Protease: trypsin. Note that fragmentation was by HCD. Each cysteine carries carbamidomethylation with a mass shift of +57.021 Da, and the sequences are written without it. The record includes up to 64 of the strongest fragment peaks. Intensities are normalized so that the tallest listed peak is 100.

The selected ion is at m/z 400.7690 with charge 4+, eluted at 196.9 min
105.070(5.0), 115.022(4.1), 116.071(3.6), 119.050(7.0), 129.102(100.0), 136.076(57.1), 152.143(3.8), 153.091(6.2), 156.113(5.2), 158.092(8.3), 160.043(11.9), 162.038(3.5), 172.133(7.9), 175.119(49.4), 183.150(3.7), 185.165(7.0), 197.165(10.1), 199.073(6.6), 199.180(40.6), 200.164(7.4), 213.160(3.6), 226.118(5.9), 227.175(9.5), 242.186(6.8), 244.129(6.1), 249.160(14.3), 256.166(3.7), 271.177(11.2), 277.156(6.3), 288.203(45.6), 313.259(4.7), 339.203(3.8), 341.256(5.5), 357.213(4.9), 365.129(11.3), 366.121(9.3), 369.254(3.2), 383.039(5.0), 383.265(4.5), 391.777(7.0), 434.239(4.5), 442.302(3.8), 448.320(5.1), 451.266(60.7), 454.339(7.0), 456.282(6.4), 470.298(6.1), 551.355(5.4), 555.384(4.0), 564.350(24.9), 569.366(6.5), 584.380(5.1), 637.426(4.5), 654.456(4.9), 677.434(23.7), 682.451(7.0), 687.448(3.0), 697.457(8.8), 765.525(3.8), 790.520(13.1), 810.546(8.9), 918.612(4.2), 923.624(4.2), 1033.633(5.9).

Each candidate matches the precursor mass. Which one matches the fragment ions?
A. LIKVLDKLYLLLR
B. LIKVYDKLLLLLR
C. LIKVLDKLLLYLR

Answer: C
Ion types: b and y; matched: 12 for A, 5 for B and 14 for C.

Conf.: 99%
Marked peaks: y1 +R 175.119, y2 +L 288.203, y3 +Y 451.266, y4 +L 564.350, y5 +L 677.434, y6 +L 790.520, y7 +K 918.612, y8 +D 1033.633, y11^2 +KVL 687.448, b2 +LI 227.175, b4 +KV 454.339, b6 +LD 682.451, b7 +K 810.546, b8 +L 923.624, y1-17 158.092, y2-17 271.177, y3-17 434.239, a2 199.180, a6 654.456, int. VL-28 185.165, int. VL 213.160, int. IK 242.186, int. DK 244.129, int. LY-28 249.160, int. LY 277.156, int. IKV 341.256, int. LDK 357.213, int. KVLD 456.282, int. LDKL 470.298, imm. Y 136.076